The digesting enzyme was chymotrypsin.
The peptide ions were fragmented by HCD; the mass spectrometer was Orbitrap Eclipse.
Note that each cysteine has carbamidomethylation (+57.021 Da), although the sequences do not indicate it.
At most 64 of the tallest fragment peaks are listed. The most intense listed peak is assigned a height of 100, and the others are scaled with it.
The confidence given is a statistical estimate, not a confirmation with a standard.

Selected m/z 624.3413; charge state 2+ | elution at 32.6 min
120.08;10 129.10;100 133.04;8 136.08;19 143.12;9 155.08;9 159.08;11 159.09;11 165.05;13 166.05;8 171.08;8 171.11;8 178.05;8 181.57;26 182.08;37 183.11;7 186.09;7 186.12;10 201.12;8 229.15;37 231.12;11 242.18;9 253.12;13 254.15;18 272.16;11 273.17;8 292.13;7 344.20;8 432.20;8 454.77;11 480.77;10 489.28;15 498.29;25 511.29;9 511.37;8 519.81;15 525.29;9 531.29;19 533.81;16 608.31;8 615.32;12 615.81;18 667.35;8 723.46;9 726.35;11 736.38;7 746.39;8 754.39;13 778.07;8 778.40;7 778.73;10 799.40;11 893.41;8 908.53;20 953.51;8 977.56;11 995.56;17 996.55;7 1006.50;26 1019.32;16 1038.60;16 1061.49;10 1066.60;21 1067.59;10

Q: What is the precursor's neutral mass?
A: By the relation M = (m/z − 1.00728) × 2, M is 1246.668 Da.

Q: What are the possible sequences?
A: IKLRPDANSAY, probability 99%

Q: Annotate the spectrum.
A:
182.08	y1
253.12	y2
893.41	y8
1006.50	y9
242.18	b2
511.37	b4
723.46	b6
908.53	b8
454.77	b8^2
995.56	b9
498.29	b9^2
1066.60	b10
533.81	b10^2
977.56	b9-H2O
489.28	b9-H2O^2
525.29	b10-NH3^2
1038.60	a10
136.08	immonium Y

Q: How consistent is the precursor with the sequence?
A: Referenced to the computed m/z of 624.3408, the error is +0.9 ppm.